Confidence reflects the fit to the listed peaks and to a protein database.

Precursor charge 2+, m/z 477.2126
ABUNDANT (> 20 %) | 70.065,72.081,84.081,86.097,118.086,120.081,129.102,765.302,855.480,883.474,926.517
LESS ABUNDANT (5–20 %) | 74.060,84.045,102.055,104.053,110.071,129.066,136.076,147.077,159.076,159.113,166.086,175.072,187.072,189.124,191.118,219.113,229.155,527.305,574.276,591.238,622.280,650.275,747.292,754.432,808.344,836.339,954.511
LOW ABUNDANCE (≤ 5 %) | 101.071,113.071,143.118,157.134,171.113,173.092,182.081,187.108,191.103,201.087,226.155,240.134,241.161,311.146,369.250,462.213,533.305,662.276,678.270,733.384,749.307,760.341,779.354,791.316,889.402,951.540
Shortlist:
1) SSMRGMDAV 99%
Chemical formula: C36H64N12O14S2 | Calculated monoisotopic mass: 952.4106 Da | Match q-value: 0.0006 | Source protein: Arginine/serine-rich coiled-coil protein 2 (RSRC2, Q7L4I2) | Taxon: Homo sapiens | Order not shown by the fragments: M3-R4, G5-M6
Ions assigned:
Imm-V 72.08
Imm-M 104.05
y1 118.09
a2 147.08
y2-18 171.11
b2 175.07
y2 189.12
b4 462.21
a6 622.28
b6 650.28
b7-18 747.29
b7 765.30
y7 779.35
a8 808.34
b8 836.34

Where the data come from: The study's record names Homo sapiens and Human immunodeficiency virus 1. Sample conditions: strain: CD4.221-C*12:02; material: B lymphoblastoid cells; treatment: HIV-1 NL4-3 PolV472A infection; genotype: virus Pol V472A mutant; time: 3 days post infection; extract: HLA class I peptides (W6/32 immunoprecipitation); fraction: even fraction pool. The peptides were not produced by a protease digestion step. Acquisition was done on Q Exactive HF.